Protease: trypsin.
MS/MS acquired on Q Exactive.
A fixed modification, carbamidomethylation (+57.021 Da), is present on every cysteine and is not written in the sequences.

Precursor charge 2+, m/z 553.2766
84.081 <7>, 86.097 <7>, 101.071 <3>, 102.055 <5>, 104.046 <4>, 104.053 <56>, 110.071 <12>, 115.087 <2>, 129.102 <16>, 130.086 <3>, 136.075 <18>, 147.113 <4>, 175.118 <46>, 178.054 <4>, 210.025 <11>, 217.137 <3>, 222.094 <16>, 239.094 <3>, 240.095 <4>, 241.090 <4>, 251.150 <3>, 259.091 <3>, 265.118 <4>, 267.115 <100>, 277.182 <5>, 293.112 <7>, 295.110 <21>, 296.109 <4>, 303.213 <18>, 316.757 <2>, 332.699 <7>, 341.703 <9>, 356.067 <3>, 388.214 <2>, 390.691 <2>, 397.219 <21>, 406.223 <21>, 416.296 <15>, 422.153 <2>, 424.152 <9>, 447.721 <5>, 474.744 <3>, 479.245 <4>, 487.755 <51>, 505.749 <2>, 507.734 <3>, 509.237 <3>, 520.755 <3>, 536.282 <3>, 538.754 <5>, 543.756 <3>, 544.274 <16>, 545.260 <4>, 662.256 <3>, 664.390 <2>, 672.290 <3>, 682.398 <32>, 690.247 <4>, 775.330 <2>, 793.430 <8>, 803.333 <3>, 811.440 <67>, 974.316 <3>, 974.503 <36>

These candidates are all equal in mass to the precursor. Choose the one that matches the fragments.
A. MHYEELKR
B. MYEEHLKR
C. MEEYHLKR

B fits best. Count of matched b and y ions: 7 for A, 14 for B and 8 for C.

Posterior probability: 0.99
Matched peaks: 175.118 [y1]; 303.213 [y2]; 416.296 [y3]; 277.182 [y4++]; 682.398 [y5]; 341.703 [y5++]; 811.440 [y6]; 406.223 [y6++]; 974.503 [y7]; 487.755 [y7++]; 295.110 [b2]; 424.152 [b3]; 690.247 [b5]; 803.333 [b6]; 664.390 [y5-H2O]; 332.699 [y5-H2O++]; 793.430 [y6-H2O]; 397.219 [y6-H2O++]; 479.245 [y7-NH3++]; 267.115 [a2]; 662.256 [a5]; 544.274 [precursor-H2O++]; 251.150 [internal HL]; 259.091 [internal EE]; 265.118 [internal YE-CO]; 293.112 [internal YE]; 422.153 [internal YEE]; 509.237 [internal EEHL]; 84.081 [immonium K-NH3]; 86.097 [immonium L/I]; 102.055 [immonium E]; 104.053 [immonium M]; 110.071 [immonium H]; 136.075 [immonium Y]